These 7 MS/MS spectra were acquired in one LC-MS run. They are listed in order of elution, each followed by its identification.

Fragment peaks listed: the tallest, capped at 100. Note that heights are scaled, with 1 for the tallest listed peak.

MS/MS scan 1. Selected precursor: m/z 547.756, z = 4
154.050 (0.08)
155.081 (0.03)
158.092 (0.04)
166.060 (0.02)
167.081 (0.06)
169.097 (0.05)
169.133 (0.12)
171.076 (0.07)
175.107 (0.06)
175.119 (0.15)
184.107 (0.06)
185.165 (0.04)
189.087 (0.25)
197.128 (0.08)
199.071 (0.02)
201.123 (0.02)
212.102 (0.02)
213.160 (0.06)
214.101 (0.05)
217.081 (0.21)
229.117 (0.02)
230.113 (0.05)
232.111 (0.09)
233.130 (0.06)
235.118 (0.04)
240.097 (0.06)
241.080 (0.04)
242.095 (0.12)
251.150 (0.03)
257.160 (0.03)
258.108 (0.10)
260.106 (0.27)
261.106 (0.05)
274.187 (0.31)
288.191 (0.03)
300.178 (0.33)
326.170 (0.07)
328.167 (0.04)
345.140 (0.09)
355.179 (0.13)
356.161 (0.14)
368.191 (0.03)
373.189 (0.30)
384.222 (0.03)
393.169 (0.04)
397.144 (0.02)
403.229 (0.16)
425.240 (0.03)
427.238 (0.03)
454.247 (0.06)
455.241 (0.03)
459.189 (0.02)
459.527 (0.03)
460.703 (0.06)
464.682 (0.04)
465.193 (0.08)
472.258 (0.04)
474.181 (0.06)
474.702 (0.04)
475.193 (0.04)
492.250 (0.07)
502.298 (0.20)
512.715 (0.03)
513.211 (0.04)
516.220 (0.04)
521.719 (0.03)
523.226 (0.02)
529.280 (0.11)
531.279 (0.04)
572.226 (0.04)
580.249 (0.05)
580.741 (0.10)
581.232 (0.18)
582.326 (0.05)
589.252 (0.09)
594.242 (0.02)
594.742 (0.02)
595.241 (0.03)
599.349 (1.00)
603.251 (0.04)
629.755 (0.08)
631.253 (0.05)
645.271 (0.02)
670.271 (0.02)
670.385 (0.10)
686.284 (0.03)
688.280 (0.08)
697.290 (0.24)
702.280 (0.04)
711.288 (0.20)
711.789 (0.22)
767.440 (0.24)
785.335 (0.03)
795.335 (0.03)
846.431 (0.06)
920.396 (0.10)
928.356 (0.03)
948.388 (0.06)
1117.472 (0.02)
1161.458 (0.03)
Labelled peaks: 155.08 [int. GP] | 158.09 [y1-NH3] | 169.10 [int. PA] | 169.13 [int. PV-CO] | 175.12 [y1] | 189.09 [a2] | 197.13 [int. PV] | 199.07 [b2-H2O] | 201.12 [int. VE-CO] | 217.08 [b2] | 229.12 [int. VE] | 230.11 [int. EQ-CO] | 235.12 [int. PH] | 240.10 [int. EQ-H2O] | 257.16 [y2-NH3] | 258.11 [int. EQ] | 274.19 [y2] | 300.18 [y5++] | 326.17 [int. PVE] | 345.14 [b3] | 384.22 [y7++] | 397.14 [int. SGHD] | 403.23 [y3] | 425.24 [int. PVEV] | 474.18 [b4] | 502.30 [y4] | 572.23 [b11-H2O++] | 581.23 [b11++] | 582.33 [y5-NH3] | 599.35 [y5] | 629.76 [b12++] | 631.25 [int. PHSGHD] | 670.39 [y6] | 702.28 [b13-H2O++] | 711.29 [b13++] | 711.79 [b13++ isotope] | 767.44 [y7] | 1161.46 [b11]
What it could be:
1. SEQEPHSGHDGPYPAPVEVR [99%]
PTMs: none; Elemental formula: C94H138N28O33; From protein: Thioesterase family protein (SPO0836, Q5LV66); Residues: 2-21; Taxon: Ruegeria pomeroyi

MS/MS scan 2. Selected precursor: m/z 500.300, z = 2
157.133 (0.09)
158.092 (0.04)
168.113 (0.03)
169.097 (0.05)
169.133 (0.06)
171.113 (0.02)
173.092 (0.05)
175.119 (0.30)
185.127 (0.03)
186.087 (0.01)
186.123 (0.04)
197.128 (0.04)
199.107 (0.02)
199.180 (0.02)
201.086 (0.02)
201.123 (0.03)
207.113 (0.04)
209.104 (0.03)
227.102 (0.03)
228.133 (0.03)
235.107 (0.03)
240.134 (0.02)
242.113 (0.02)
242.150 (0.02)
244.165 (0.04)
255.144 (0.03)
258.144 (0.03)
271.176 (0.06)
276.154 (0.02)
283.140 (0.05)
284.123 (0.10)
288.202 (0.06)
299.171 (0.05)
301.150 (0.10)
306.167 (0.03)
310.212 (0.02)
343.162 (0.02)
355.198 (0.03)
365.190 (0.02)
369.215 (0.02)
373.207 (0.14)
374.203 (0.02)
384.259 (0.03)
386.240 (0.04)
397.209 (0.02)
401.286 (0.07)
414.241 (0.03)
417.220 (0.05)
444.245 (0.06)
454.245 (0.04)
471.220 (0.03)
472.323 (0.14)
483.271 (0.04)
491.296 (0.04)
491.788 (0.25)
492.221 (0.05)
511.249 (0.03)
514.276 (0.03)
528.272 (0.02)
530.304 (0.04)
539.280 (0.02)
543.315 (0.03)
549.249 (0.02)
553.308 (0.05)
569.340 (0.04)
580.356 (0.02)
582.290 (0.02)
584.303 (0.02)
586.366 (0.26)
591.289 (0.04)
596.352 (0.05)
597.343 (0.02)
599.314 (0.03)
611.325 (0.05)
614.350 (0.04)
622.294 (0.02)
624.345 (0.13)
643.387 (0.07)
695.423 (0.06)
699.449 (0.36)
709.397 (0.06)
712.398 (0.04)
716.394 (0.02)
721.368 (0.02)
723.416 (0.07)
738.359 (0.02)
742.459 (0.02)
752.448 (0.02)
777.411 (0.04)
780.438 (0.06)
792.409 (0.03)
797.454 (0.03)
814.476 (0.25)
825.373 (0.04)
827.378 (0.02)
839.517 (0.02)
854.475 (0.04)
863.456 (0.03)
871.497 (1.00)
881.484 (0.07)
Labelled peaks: 157.13 [int. AL-CO] | 158.09 [y1-NH3] | 168.11 [b2-H2O] | 169.10 [b2-NH3] | 175.12 [y1] | 185.13 [int. AL] | 186.09 [int. NA] | 186.12 [b2] | 199.11 [b4-NH3++] | 228.13 [int. LN] | 271.18 [y2-NH3] | 283.14 [b3-H2O] | 284.12 [b3-NH3] | 288.20 [y2] | 299.17 [int. LNA] | 301.15 [b3] | 343.16 [int. DLN] | 384.26 [y3-NH3] | 397.21 [b4-NH3] | 401.29 [y3] | 472.32 [y4] | 491.30 [p-H2O++] | 491.79 [p-NH3++] | 511.25 [b5-NH3] | 528.27 [b5] | 569.34 [y5-NH3] | 582.29 [b6-NH3] | 586.37 [y5] | 599.31 [b6] | 699.45 [y6] | 712.40 [b7] | 797.45 [y7-NH3] | 814.48 [y7] | 854.48 [y8-NH3] | 871.50 [y8]
What it could be:
1. KGDLNALIR [99%]
PTMs: none; Elemental formula: C43H78N14O13; From protein: Toluene tolerance family protein (SPO3726, Q5LM38); Residues: 188-196; Taxon: Ruegeria pomeroyi

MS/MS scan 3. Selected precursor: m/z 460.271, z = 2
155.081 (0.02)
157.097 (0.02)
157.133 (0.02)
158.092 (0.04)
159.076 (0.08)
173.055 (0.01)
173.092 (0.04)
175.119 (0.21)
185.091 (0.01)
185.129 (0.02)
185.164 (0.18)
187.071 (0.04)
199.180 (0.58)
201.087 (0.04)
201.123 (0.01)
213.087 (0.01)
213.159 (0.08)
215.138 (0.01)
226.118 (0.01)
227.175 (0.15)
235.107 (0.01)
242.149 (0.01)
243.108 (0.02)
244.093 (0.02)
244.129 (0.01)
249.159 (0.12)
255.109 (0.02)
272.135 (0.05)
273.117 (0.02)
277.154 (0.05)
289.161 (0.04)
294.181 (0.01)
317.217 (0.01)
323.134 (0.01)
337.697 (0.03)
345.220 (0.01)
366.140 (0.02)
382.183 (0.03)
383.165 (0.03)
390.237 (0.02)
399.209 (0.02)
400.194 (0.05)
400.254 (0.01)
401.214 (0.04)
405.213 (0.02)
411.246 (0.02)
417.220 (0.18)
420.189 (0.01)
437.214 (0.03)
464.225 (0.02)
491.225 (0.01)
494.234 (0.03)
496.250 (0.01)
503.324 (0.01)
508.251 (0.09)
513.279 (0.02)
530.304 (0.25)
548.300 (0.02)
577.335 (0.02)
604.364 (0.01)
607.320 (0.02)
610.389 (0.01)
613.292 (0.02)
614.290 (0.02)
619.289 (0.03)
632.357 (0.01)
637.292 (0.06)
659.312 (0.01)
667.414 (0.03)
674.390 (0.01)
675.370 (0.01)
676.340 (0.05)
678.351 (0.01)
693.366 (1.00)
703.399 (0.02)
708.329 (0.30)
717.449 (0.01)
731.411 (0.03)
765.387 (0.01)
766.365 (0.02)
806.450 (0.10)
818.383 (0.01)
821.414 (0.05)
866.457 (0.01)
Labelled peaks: 158.09 [y1-NH3] | 175.12 [y1] | 199.18 [a2] | 227.18 [b2] | 242.15 [int. LQ] | 243.11 [int. QN] | 249.16 [int. IY-CO] | 272.14 [y2-NH3] | 277.15 [int. IY] | 289.16 [y2] | 390.24 [b3] | 399.21 [y3-H2O] | 400.19 [y3-NH3] | 405.21 [int. YLQ] | 417.22 [y3] | 503.32 [b4] | 513.28 [y4-NH3] | 530.30 [y4] | 676.34 [y5-NH3] | 693.37 [y5] | 806.45 [y6]
What it could be:
1. LIYLQNR [99%]
PTMs: none; Elemental formula: C42H70N12O11; From protein: VacJ lipoprotein, putative (SPO3727, Q5LM37); Residues: 224-230; Taxon: Ruegeria pomeroyi

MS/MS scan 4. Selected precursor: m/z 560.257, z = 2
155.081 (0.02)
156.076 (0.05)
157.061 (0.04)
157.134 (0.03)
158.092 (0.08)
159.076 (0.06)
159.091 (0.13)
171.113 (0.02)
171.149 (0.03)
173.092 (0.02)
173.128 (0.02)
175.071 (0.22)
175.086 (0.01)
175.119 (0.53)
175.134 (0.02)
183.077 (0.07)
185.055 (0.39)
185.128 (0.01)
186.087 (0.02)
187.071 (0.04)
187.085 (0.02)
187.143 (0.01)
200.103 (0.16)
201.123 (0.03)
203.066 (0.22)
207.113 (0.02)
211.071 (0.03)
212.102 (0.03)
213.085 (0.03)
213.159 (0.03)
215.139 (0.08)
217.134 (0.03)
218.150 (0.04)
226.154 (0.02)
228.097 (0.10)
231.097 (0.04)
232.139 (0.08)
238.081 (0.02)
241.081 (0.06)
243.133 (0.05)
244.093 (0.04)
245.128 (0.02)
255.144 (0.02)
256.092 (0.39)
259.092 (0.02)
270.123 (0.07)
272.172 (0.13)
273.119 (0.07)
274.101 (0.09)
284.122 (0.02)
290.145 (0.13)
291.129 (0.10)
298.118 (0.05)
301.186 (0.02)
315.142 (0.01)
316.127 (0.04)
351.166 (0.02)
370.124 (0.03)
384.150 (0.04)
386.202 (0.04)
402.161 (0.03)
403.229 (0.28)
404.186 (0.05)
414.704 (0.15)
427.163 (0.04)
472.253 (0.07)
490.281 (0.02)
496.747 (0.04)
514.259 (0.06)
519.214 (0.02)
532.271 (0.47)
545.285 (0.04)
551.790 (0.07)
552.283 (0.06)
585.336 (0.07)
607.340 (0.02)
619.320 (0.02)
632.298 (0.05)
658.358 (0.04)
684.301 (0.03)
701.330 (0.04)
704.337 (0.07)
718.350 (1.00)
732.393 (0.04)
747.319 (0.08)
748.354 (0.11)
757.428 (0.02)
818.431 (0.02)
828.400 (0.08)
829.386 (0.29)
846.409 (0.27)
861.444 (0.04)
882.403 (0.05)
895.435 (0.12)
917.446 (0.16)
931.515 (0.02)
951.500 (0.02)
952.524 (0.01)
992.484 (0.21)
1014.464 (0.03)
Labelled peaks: 158.09 [y1-NH3] | 159.08 [int. SA] | 159.09 [imm(W)] | 175.07 [a2] | 175.12 [y1] | 185.06 [b2-H2O] | 200.10 [int. AQ] | 203.07 [b2] | 215.14 [int. EL-CO] | 243.13 [int. EL] | 256.09 [b3-H2O] | 273.12 [y2-NH3] | 274.10 [b3] | 290.15 [y2] | 298.12 [int. WE-H2O] | 316.13 [int. WE] | 351.17 [y5-NH3++] | 384.15 [b4-H2O] | 386.20 [y3-NH3] | 402.16 [b4] | 403.23 [y3] | 414.70 [y6-H2O++] | 514.26 [y4-H2O] | 532.27 [y4] | 701.33 [y5-NH3] | 718.35 [y5] | 828.40 [y6-H2O] | 829.39 [y6-NH3] | 846.41 [y6] | 917.45 [y7]
What it could be:
1. DSAQWELDR [99%]
PTMs: none; Elemental formula: C47H70N14O18; From protein: Amidase family protein (SPO2583, Q5LQB0); Residues: 333-341; Taxon: Ruegeria pomeroyi

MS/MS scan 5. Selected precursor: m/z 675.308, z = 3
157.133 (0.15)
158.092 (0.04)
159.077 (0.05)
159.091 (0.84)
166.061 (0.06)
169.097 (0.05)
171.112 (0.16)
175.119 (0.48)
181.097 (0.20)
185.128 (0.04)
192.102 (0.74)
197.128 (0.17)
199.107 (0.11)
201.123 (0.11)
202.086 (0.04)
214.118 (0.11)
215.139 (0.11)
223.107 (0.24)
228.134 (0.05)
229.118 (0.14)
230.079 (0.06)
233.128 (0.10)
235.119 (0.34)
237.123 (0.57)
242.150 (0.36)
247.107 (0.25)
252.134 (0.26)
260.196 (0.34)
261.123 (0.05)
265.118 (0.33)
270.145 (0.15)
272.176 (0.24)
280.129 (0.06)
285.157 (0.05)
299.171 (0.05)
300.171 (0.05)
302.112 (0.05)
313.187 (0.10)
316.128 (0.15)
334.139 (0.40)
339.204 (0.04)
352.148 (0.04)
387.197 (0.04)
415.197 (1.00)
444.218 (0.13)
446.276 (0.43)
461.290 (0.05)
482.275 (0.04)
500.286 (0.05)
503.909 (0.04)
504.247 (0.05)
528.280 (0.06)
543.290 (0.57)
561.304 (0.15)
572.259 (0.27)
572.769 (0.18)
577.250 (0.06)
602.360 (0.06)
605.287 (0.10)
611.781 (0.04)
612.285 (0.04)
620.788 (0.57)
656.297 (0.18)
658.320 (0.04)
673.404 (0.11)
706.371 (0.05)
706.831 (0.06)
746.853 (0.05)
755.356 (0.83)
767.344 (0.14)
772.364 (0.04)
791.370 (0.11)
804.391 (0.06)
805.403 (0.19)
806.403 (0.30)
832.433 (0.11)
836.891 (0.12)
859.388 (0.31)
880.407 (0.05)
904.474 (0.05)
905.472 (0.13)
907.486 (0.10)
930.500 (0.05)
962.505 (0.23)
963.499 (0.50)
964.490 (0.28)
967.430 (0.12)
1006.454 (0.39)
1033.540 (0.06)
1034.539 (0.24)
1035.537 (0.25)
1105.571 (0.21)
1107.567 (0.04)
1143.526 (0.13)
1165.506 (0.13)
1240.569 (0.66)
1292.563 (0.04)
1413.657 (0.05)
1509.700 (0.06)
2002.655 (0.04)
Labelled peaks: 158.09 [y1-NH3] | 175.12 [y1] | 237.12 [a2] | 247.11 [b2-H2O] | 252.13 [int. PTA-H2O] | 265.12 [b2] | 270.15 [int. PTA] | 334.14 [b3-H2O] | 352.15 [b3] | 387.20 [y3] | 444.22 [y4] | 543.29 [y5] | 572.26 [y10++] | 611.78 [y11-H2O++] | 612.29 [y11-NH3++] | 620.79 [y11++] | 656.30 [y12++] | 658.32 [y6] | 706.83 [y13++] | 746.85 [y14-NH3++] | 755.36 [y14++] | 772.36 [y7] | 836.89 [y15++] | 859.39 [y8] | 880.41 [y16++] | 1006.45 [y9] | 1143.53 [y10] | 1240.57 [y11] | 1509.70 [y14]
What it could be:
1. YTSYPTAPHFSNDVGPDR [99%]
PTMs: none; Elemental formula: C90H126N24O30; From protein: Coproporphyrinogen-III oxidase (hemN, Q5LMN1); Residues: 20-37; Taxon: Ruegeria pomeroyi

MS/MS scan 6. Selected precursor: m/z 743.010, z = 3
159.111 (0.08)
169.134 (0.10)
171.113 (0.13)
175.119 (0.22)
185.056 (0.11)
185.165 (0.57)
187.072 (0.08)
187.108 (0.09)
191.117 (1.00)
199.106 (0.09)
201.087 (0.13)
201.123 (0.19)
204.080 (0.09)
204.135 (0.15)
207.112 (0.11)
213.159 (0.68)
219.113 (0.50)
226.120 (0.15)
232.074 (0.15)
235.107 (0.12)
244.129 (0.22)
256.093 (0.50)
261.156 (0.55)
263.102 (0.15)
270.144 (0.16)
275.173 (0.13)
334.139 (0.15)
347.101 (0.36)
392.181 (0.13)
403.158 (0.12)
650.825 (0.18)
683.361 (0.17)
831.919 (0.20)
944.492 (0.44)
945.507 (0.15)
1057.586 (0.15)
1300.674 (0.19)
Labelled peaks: 171.11 [int. LG] | 191.12 [a2] | 204.08 [int. C[Carbamidomethyl]A-CO] | 207.11 [int. AY-CO] | 219.11 [b2] | 232.07 [int. C[Carbamidomethyl]A] | 235.11 [int. AY] | 244.13 [y2-NH3] | 261.16 [y2] | 263.10 [int. FD] | 334.14 [b3] | 347.10 [int. DC[Carbamidomethyl]A] | 650.83 [y11++] | 831.92 [y14++] | 944.49 [y8] | 1057.59 [y9] | 1300.67 [y11]
What it could be:
1. AFDC[Carbamidomethyl]AYAQNELGYHQVVNK [90%]
PTMs: carbamidomethylation on C4; Elemental formula: C98H143N27O31S; From protein: DUF4142 domain-containing protein (SPO0257, Q5LX51); Residues: 113-131; Taxon: Ruegeria pomeroyi

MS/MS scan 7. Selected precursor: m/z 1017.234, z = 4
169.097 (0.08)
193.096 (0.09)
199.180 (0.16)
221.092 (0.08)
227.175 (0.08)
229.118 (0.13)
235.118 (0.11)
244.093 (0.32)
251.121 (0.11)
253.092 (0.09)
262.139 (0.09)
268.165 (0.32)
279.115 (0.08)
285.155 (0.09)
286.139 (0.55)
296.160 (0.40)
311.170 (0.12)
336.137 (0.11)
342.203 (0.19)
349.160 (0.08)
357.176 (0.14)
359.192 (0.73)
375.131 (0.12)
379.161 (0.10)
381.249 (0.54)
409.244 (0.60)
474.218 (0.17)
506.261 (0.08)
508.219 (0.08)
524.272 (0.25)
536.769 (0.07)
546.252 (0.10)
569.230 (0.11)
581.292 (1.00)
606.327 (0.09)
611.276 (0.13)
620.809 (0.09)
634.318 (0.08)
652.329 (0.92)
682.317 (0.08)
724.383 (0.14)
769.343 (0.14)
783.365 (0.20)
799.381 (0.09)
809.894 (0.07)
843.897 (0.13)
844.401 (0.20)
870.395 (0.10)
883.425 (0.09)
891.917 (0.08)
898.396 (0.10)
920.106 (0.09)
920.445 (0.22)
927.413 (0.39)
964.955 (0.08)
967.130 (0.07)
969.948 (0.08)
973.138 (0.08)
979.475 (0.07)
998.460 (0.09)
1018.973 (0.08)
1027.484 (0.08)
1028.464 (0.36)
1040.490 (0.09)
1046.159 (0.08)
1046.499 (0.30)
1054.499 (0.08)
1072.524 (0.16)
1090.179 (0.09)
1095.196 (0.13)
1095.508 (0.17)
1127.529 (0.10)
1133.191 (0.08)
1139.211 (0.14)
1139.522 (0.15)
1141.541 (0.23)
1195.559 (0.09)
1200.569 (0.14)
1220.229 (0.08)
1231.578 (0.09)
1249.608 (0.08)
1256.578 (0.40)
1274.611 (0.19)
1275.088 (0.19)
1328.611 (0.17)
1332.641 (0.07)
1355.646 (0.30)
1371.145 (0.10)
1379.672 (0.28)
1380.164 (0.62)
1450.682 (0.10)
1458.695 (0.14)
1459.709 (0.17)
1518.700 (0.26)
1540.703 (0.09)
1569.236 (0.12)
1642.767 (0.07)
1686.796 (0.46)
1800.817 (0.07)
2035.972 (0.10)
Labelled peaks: 169.10 [int. AP] | 193.10 [int. GY-CO] | 199.18 [int. II-CO] | 221.09 [int. GY] | 227.18 [int. II] | 229.12 [int. ID] | 235.12 [int. PH] | 244.09 [int. DGA] | 251.12 [int. MF-CO] | 253.09 [int. HD] | 262.14 [y2] | 268.17 [a3] | 279.12 [int. MF] | 286.14 [int. IDG] | 296.16 [b3] | 336.14 [int. MFG] | 342.20 [int. IID] | 349.16 [int. PHN] | 357.18 [int. IDGA] | 359.19 [y3] | 375.13 [int. DGAM] | 379.16 [int. GYGT] | 381.25 [a4] | 409.24 [b4] | 474.22 [y4] | 506.26 [b5-H2O] | 524.27 [b5] | 546.25 [int. PAYVD] | 581.29 [b6] | 611.28 [y5] | 634.32 [b7-H2O] | 652.33 [b7] | 682.32 [y6] | 769.34 [y7] | 783.37 [b8] | 843.90 [y16++] | 844.40 [y16++ isotope] | 870.40 [y8] | 891.92 [y17-H2O++] | 920.11 [y26+++] | 920.45 [y26+++ isotope] | 927.41 [y9] | 1028.46 [y10] | 1046.16 [y30+++] | 1095.20 [y31+++] | 1141.54 [y11] | 1195.56 [y22++] | 1256.58 [y12] | 1274.61 [b25++] | 1355.65 [y13] | 1371.15 [y26-NH3++] | 1379.67 [y26++] | 1380.16 [y26++ isotope] | 1458.70 [y28++] | 1686.80 [y16] | 1800.82 [y17]
What it could be:
1. [Gln->pyro-Glu]-QAIIDGAMFGYGTPIGTHFAPHNPAYVDLTGTSAHDPDK [99%]
PTMs: cyclisation to pyroglutamate on the N-terminus; Elemental formula: C183H265N47O57S; From protein: Peptide/opine/nickel uptake family ABC transporter, periplasmic substrate-binding protein (SPO0101, Q5LWP6); Residues: 293-331; Taxon: Ruegeria pomeroyi

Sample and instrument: Species listed for the study: Alteromonas macleodii and Ruegeria pomeroyi DSS-3. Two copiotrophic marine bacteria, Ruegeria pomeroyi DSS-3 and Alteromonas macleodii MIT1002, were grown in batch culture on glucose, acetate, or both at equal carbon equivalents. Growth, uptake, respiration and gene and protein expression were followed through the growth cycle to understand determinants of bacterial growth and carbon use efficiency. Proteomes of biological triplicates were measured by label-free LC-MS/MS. Sample details: strain: DSS-3; material: cells; medium: acetate. The digesting enzyme was trypsin. Data were collected on Orbitrap Fusion.